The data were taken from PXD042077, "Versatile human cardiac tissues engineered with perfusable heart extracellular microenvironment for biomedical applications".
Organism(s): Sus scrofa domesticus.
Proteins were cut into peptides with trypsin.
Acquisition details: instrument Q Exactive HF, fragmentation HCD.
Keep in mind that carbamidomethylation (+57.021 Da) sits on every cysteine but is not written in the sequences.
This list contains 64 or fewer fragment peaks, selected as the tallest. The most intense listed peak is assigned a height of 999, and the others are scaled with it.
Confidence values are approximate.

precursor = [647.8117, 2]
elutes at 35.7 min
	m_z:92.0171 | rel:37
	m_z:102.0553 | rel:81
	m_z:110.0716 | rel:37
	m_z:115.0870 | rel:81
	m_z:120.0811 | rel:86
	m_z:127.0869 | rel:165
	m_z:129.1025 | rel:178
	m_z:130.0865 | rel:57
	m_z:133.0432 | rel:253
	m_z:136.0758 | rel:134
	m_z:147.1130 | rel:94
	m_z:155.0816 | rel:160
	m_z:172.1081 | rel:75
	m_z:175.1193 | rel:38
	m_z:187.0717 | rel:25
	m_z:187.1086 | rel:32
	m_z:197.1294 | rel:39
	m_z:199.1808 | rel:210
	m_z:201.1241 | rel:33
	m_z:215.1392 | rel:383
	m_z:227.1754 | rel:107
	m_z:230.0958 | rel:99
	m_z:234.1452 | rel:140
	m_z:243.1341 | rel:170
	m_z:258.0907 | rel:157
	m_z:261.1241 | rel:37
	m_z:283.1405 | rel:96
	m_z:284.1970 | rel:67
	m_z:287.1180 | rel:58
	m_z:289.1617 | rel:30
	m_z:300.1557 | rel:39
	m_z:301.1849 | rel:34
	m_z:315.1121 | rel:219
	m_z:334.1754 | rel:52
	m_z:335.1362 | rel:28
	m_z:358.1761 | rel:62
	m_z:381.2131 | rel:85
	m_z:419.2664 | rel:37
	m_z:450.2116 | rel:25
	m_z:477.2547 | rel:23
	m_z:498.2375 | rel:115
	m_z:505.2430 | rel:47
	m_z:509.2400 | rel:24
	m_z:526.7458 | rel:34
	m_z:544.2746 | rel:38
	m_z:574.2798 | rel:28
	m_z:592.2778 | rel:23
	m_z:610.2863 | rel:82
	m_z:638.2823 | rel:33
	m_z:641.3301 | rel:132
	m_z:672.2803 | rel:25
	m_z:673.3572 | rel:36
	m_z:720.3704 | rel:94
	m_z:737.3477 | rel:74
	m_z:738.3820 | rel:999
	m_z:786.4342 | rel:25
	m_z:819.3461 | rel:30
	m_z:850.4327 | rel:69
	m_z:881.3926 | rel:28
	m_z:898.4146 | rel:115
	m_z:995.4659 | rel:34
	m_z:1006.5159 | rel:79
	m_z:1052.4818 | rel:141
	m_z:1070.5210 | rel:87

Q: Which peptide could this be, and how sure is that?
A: LEGPCPPYFSK
Assignment confidence: 0.99

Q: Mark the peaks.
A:
102.0553: E immonium
120.0811: F immonium
127.0869: int. GP-CO
129.1025: y1-H2O
130.0865: y1-NH3
133.0432: C(cam) immonium
136.0758: Y immonium
147.1130: y1
155.0816: int. GP
187.0717: int. EG
215.1392: a2
230.0958: int. PC-CO
234.1452: y2
243.1341: b2
258.0907: int. PC
261.1241: int. PY
300.1557: b3
315.1121: int. GPC
358.1761: int. PPY
381.2131: y3
498.2375: y8^2
505.2430: int. PPYF
526.7458: y9^2
544.2746: y4
592.2778: int. PPYFS
641.3301: y5
720.3704: y6-H2O
738.3820: y6
881.3926: y7-NH3
898.4146: y7
995.4659: y8
1052.4818: y9